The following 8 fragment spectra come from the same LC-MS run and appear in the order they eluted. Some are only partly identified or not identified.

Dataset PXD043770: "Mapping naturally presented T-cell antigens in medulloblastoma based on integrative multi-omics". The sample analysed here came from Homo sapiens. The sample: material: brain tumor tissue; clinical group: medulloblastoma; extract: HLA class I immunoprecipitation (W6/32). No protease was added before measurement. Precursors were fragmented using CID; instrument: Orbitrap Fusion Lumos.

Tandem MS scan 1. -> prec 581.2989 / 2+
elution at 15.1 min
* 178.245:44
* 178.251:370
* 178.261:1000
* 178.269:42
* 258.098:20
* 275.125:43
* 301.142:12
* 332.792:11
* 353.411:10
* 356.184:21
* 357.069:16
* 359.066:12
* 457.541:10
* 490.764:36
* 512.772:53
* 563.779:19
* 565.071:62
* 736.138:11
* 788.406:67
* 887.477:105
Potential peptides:
- HHVIARHEY 99%
Calculated monoisotopic mass: 1160.5839 Da; Precursor error: -0.6 ppm; Protein match: Protein Churchill (CHURC1, Q8WUH1)
Ions assigned: 887.477 = y_7, 788.406 = y_6, 512.772 = y_8²⁺, 275.125 = b_2, 490.764 = b_8²⁺, 356.184 = b_3-H2O

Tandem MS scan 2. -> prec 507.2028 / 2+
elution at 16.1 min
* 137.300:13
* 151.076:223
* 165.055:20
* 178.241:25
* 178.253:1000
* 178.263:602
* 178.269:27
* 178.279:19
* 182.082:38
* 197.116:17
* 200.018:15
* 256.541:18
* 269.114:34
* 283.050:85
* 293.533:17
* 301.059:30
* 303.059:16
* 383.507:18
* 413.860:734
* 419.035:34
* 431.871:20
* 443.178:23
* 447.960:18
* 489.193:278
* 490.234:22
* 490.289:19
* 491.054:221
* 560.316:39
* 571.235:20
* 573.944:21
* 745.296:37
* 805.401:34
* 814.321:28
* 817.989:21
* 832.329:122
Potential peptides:
- SHMSQSSSY 90%
Calculated monoisotopic mass: 1012.3920 Da; Precursor error: -0.9 ppm; Protein match: Transcription factor 12 (TCF12, Q99081)
Ions assigned: 832.329 = b_8, 182.082 = y_1, 745.296 = b_7, 269.114 = y_2, 814.321 = b_8-H2O, 443.178 = b_4, 571.235 = b_5

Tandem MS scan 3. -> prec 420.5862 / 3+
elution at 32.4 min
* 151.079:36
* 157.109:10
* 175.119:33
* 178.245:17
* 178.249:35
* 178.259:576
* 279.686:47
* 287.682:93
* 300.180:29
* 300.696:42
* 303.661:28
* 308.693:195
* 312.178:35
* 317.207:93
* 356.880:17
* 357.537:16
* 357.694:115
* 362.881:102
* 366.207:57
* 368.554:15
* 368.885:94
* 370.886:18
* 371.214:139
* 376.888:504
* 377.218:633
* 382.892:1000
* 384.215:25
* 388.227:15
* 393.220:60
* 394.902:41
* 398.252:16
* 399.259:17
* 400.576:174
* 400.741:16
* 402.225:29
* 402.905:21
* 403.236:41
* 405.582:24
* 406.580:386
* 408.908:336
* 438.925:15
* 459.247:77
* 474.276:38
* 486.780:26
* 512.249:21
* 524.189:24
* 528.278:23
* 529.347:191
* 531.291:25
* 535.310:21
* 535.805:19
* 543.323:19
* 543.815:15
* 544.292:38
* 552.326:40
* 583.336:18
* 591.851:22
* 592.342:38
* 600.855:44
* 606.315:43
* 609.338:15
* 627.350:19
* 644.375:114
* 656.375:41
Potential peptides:
- RRFRDQIRL 90%
Calculated monoisotopic mass: 1258.7371 Da; Precursor error: -0.2 ppm; Protein match: Basement membrane-specific heparan sulfate proteoglycan core protein (HSPG2, P98160)
Ions assigned: 308.693 = b_4²⁺, 529.347 = y_4, 357.694 = b_5-NH3²⁺, 644.375 = y_5, 366.207 = b_5²⁺, 552.326 = y_8²⁺, 474.276 = y_7²⁺, 300.180 = b_4-NH3²⁺, 486.780 = b_7²⁺, 543.323 = y_8-H2O²⁺, 627.350 = y_5-NH3, 400.741 = y_6²⁺, 368.554 = y_8³⁺, 543.815 = y_8-NH3²⁺, 157.109 = b_2²⁺

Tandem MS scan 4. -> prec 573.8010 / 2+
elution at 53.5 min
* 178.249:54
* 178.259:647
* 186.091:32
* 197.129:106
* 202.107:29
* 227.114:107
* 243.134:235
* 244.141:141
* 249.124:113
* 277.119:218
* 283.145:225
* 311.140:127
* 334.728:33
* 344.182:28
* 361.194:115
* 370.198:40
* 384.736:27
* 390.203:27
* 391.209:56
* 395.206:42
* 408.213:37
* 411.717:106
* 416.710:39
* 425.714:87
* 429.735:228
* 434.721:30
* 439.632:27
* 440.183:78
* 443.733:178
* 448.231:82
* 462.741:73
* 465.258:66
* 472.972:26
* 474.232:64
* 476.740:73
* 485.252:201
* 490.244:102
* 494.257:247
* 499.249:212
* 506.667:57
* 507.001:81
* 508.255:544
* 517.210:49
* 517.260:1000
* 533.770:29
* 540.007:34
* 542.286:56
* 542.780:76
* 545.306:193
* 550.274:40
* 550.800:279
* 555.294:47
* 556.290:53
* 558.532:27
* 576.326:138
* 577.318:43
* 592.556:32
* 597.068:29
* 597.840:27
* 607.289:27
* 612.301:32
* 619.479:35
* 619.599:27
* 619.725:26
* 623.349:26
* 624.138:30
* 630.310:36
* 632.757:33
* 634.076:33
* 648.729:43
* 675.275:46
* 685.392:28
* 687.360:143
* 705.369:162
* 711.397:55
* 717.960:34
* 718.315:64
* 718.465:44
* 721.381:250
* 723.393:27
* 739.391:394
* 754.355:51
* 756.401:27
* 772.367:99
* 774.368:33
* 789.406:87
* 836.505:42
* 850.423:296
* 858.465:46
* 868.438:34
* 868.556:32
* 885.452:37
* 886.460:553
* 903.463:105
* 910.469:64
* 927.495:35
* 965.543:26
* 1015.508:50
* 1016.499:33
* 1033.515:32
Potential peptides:
- SRFGKYFEI 99%
Calculated monoisotopic mass: 1145.5869 Da; Precursor error: +0.4 ppm
Ions assigned: 886.460 = b_7, 508.255 = b_8²⁺, 739.391 = b_6, 721.381 = b_6-H2O, 243.134 = y_2-H2O, 499.249 = b_8-H2O²⁺, 443.733 = b_7²⁺, 244.141 = b_2, 576.326 = b_5, 361.194 = b_6-H2O²⁺, 227.114 = b_2-NH3, 903.463 = y_7, 448.231 = b_4, 440.183 = internal YFE, 391.209 = b_3, 711.397 = a_6, 1015.508 = b_8, 858.465 = a_7, 370.198 = b_6²⁺, 885.452 = y_7-H2O, 408.213 = y_3, 390.203 = y_3-H2O, 756.401 = y_6

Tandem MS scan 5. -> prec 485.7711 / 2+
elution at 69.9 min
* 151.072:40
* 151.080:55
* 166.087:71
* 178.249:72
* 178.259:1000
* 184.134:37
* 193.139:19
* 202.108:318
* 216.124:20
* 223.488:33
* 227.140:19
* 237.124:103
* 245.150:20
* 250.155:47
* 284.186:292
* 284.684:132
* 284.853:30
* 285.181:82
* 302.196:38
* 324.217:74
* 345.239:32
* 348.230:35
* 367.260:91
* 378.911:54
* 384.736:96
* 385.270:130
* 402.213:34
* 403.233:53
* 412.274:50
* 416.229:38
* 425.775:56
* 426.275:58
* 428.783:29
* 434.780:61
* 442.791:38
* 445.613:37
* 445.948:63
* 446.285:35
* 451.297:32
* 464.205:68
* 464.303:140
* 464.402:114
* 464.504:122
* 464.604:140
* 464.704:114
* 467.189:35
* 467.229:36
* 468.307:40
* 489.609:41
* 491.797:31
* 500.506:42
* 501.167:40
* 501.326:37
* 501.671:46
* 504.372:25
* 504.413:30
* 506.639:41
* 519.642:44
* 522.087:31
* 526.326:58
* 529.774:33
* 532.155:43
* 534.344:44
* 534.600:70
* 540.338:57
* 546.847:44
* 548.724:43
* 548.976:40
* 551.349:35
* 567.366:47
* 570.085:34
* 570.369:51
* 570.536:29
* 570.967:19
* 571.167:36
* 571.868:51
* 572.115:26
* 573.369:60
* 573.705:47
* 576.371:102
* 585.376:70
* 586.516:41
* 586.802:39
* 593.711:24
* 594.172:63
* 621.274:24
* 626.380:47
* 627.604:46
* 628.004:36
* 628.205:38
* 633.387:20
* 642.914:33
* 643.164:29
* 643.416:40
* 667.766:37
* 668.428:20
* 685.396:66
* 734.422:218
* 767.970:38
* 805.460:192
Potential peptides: no confident match

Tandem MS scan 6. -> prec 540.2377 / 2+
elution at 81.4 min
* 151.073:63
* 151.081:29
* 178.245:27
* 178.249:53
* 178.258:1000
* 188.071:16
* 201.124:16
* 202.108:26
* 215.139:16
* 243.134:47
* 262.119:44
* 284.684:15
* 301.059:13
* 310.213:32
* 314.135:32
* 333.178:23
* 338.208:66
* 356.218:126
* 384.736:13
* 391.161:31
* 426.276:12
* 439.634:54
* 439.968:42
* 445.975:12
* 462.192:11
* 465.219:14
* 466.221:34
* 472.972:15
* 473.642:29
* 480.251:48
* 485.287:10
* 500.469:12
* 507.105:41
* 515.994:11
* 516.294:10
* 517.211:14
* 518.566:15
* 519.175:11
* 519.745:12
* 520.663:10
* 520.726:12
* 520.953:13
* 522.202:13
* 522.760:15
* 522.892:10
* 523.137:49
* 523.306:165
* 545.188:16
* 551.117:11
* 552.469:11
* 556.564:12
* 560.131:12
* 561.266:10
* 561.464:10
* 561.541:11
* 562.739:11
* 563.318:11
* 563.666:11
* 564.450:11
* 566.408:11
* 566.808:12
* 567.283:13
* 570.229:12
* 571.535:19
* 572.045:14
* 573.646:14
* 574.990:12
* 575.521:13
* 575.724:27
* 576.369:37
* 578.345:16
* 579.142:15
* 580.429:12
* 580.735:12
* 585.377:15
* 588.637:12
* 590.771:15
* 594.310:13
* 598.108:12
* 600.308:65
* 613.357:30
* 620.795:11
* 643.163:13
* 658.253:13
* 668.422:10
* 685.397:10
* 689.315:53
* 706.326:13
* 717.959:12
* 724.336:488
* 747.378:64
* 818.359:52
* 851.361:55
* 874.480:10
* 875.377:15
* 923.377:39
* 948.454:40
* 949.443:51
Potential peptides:
- DIPTDFEGW 90%
Calculated monoisotopic mass: 1078.4607 Da; Precursor error: +0.1 ppm; Protein match: Sphingolipid delta(4)-desaturase DES1 (DEGS1, O15121)
Ions assigned: 851.361 = y_7, 689.315 = b_6, 818.359 = b_7, 262.119 = y_2, 391.161 = y_3, 201.124 = a_2, 875.377 = b_8
Probably co-isolated: EIIPM[Oxidation]FSNL (2+), giving 243.134 = b_2, 333.178 = y_3, 356.218 = b_3, 600.308 = b_5, 724.336 = y_6, 747.378 = b_6, 948.454 = b_8

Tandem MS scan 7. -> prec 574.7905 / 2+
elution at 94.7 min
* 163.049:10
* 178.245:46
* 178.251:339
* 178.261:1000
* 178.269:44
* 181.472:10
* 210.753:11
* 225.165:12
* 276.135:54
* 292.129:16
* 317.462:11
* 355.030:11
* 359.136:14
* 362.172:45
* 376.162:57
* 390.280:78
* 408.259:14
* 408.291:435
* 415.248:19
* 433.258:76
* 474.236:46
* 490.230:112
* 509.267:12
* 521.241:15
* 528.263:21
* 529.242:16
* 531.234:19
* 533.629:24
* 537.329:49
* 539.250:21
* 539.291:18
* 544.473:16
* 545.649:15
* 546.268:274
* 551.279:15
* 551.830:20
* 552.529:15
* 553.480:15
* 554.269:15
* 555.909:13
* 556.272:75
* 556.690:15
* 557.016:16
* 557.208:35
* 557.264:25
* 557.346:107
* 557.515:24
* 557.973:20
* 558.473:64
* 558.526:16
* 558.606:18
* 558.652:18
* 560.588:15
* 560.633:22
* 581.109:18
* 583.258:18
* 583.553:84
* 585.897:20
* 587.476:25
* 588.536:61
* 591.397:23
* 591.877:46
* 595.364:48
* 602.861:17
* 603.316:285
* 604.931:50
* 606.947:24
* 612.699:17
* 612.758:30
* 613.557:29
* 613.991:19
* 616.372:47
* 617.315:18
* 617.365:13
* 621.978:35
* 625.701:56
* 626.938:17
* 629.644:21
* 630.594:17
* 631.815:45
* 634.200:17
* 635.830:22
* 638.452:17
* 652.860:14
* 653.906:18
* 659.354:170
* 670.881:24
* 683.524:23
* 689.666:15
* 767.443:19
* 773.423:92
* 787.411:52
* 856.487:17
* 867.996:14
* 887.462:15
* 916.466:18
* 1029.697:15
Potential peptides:
- DVFQIGLNGW 99%
Calculated monoisotopic mass: 1147.5662 Da; Precursor error: +0.2 ppm; Protein match: Ubiquitin carboxyl-terminal hydrolase 10 (USP10, Q14694)
Ions assigned: 603.316 = b_5, 546.268 = y_5, 659.354 = y_6, 490.230 = b_4, 773.423 = b_7, 376.162 = y_3, 787.411 = y_7, 362.172 = b_3, 529.242 = y_5-NH3, 887.462 = b_8, 359.136 = y_3-NH3

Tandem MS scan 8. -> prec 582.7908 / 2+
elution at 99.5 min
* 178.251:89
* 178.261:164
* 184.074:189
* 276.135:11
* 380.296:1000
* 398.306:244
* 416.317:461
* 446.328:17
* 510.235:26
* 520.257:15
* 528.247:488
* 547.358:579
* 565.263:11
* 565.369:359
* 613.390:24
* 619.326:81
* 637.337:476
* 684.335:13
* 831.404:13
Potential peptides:
- SVFFGVFQSF 90%
Calculated monoisotopic mass: 1163.5651 Da; Precursor error: +1.6 ppm; Protein match: Putative lipid scramblase CLPTM1 (CLPTM1, O96005)
Ions assigned: 528.247 = y_4, 637.337 = b_6, 619.326 = b_6-H2O, 510.235 = y_4-H2O, 520.257 = b_5-H2O, 684.335 = y_6, 831.404 = y_7